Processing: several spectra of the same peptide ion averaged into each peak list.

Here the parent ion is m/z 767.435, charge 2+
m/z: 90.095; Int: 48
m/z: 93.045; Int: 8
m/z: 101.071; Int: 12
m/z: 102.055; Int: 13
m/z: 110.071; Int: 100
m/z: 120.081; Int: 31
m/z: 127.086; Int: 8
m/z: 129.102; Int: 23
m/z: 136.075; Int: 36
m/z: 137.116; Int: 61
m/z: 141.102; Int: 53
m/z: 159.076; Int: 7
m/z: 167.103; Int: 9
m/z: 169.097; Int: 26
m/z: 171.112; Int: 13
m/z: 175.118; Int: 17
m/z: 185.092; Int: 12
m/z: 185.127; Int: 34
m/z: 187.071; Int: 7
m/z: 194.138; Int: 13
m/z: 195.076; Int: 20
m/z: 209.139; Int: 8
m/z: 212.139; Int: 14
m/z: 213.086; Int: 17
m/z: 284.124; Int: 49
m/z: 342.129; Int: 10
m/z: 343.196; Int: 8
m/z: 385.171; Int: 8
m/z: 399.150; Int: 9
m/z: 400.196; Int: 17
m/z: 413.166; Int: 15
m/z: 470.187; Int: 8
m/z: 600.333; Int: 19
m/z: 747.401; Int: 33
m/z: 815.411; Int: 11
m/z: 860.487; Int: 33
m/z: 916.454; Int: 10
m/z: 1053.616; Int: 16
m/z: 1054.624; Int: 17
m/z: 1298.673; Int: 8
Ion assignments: 102.055 is E immonium, 120.081 is F immonium, 171.112 is b2, 600.333 is b12-NH3^2
Peptide: A[+42.0470]GDEGK[+42.0470]LFGSIGTR[+42.0470] (60%)

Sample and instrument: Organism(s): Escherichia coli. The spectra were recorded with HCD fragmentation.